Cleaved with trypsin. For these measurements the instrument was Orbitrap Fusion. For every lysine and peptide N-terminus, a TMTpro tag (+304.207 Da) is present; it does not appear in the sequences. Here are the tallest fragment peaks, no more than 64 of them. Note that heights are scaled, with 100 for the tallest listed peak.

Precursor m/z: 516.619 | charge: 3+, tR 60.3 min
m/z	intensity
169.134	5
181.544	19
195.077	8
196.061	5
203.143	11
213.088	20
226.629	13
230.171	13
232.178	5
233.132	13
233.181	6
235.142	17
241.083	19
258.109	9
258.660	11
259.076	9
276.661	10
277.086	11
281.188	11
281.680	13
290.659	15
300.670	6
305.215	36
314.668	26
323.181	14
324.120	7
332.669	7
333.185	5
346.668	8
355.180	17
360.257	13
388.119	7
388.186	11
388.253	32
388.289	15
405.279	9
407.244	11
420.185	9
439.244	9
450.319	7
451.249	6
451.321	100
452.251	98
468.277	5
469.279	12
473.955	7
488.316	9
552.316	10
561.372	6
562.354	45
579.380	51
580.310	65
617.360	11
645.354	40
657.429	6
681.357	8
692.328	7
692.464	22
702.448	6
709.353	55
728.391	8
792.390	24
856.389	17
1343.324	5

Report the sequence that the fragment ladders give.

The precursor m/z of 516.619 at charge 3+ translates to a neutral mass of 1546.835 Da.

y series read C-terminus first; origin at water plus a proton (19.018):
y1 451.321: +432.303 = K(+304.21)
y2 579.380: +128.059 = Q
y3 692.464: +113.084 = L/I
Going from the last y ion to the whole peptide (MH+): 855.38 = a stretch that the mass alone does not identify

b series, read from the N-terminus, beginning at a proton (1.007):
b1 452.251: +451.244 = M(+15.99) with the terminal +304.21
b2 580.310: +128.059 = Q
b3 709.353: +129.043 = E
b4 856.389: +147.036 = M(+15.99)
Taking water and the last b ion from MH+ leaves 673.44 = a stretch that the mass alone does not identify

Assigned peptide M[Oxidation]QEM[Oxidation]LQK, theoretical mass 1546.834 Da. Caveat: nothing in these steps tells L from I.

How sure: very strong, 99%
Fragment ions:
451.321	y1
579.380	y2
692.464	y3
452.251	b1
580.310	b2
709.353	b3
856.389	b4
561.372	y2-18
562.354	y2-17
281.680	y2-17^2+
645.354	b3-64
692.328	b3-17
792.390	b4-64
552.316	a2
681.357	a3
258.109	internal QE
259.076	internal EM[Oxidation]-18
277.086	internal EM[Oxidation]
305.215	cleaved tag